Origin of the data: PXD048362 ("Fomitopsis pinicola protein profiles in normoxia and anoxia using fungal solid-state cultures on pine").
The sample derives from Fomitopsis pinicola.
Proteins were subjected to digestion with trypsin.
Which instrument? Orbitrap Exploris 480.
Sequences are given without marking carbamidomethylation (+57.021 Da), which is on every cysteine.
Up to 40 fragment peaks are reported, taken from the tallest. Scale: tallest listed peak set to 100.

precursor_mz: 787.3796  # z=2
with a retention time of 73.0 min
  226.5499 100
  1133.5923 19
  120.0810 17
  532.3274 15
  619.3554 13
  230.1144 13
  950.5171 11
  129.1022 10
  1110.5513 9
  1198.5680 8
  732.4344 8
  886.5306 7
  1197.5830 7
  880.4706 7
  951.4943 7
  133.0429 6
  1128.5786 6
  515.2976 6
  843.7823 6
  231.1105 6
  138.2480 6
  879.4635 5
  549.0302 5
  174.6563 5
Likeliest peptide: GATFSCAM[Oxidation]LSPIFR
Posterior probability: 99%
Molecular formula: C69H108N18O20S2; Theoretical neutral mass: 1572.7429 Da; Error: +1.1 ppm; Explained intensity: 35%; Bonds covered: 7 of 13
Interpreted peaks:
120.0810 Imm-F
133.0429 Imm-C(cam)
230.1144 b3
515.2976 y4-NH3
532.3274 y4
619.3554 y5
732.4344 y6
950.5171 y8
1110.5513 y9
1197.5830 y10